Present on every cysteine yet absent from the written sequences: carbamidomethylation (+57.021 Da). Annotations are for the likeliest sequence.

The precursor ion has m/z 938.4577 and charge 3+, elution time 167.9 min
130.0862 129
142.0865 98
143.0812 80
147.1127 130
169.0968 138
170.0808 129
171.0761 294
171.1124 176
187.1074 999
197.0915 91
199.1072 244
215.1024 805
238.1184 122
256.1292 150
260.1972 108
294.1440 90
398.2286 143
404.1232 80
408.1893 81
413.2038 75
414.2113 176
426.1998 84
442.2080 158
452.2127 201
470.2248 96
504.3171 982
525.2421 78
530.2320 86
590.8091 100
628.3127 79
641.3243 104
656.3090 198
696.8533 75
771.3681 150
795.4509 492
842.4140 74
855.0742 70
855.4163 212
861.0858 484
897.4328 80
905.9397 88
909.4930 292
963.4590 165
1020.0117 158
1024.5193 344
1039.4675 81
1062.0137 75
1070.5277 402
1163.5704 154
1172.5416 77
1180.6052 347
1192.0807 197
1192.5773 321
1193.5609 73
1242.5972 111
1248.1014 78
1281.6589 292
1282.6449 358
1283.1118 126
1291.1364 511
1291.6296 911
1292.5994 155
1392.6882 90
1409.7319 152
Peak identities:
m/z 147.1127: y1
m/z 260.1972: y2
m/z 504.3171: y4
m/z 795.4509: y7
m/z 398.2286: y7++
m/z 909.4930: y8
m/z 1024.5193: y9
m/z 1180.6052: y11
m/z 590.8091: y11++
m/z 1281.6589: y12
m/z 905.9397: y16++
m/z 963.4590: y17++
m/z 1020.0117: y18++
m/z 1070.5277: y19++
m/z 142.0865: b1
m/z 130.0862: y1-NH3
m/z 1392.6882: y13-NH3
m/z 696.8533: y13-NH3++
m/z 897.4328: y16-NH3++
m/z 1062.0137: y19-NH3++
m/z 656.3090: b6-H2O
m/z 404.1232: int(DQC)
m/z 426.1998: int(VDNP)
Putative IDs: {"(+42.01)-VTPNGYTLDQCIQTGVDNPGHPFIK": 0.99}
PTMs: acetylation on the N-terminus
Precursor mass error: +0.8 ppm
Intensity explained: 36%
Backbone bonds with an ion: 13 of 24
From protein: Creatine kinase S-type, mitochondrial (CKMT2, P17540)
Protein's organism: Homo sapiens
Residues the ladder does not order: T2-Y6, Q10-Q13, G15-V16, P19-H21, P22-F23

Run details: organism=Homo sapiens. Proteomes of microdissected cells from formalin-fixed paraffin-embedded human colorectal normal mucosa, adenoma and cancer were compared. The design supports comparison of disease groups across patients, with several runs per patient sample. The sample: material: colorectal tissue, microdissected cells (FFPE); clinical group: normal mucosa. Protein cleavage by trypsin. The fragments were produced by HCD.